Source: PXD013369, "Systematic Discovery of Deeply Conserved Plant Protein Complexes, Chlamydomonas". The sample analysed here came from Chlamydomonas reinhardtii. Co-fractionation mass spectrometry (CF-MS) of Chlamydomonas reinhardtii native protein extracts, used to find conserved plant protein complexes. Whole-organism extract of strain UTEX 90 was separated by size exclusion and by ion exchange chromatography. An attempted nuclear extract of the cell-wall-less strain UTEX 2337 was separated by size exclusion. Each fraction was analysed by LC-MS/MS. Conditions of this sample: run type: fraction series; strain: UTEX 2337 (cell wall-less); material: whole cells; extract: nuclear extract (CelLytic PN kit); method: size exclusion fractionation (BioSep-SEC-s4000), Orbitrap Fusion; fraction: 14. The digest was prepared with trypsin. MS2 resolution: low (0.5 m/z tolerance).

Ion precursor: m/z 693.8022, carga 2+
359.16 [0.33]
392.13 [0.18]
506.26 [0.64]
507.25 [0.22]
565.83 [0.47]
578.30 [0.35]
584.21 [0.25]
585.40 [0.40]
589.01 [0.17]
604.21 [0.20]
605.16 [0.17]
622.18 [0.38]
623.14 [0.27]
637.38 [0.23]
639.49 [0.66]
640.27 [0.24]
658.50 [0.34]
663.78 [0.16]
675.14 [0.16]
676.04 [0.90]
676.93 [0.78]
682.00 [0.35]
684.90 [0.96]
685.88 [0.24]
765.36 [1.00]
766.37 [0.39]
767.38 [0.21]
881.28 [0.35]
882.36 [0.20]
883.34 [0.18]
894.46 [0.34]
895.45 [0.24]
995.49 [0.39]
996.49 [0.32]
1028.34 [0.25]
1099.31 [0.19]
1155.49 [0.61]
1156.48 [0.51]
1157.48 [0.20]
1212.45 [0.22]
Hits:
1) AC[+57.0215]C[+57.0215]TEAGMFALR: 0.99
Mods: carbamidomethylation on C2 and carbamidomethylation on C3; Precursor error: +0.6 ppm; Matched intensity: 59%; Bond coverage: 10 of 11; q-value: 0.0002; Protein match: AAA+ ATPase domain-containing protein (CHLRE_04g216600v5, A0A2K3DTA6); Position in protein: 351-362; Species: Chlamydomonas reinhardtii; Measured neutral mass: 1385.590 Da; Residues the ladder does not order: A6-G7
Peak annotations: y3 = 359.16 | b3 = 392.13 | y4 = 506.26 | y4 iso1 = 507.25 | y10++ = 578.30 | b5-H2O = 604.21 | b5 = 622.18 | y5 = 637.38 | y11++ = 658.50 | b6-H2O = 675.14 | precursor-H2O++ = 684.90 | y7 = 765.36 | y7 iso1 = 766.37 | b8 = 881.28 | b8 iso1 = 882.36 | y8 = 894.46 | y8 iso1 = 895.45 | y9 = 995.49 | b9 = 1028.34 | b10 = 1099.31 | y10 = 1155.49 | y10 iso1 = 1156.48 | b11 = 1212.45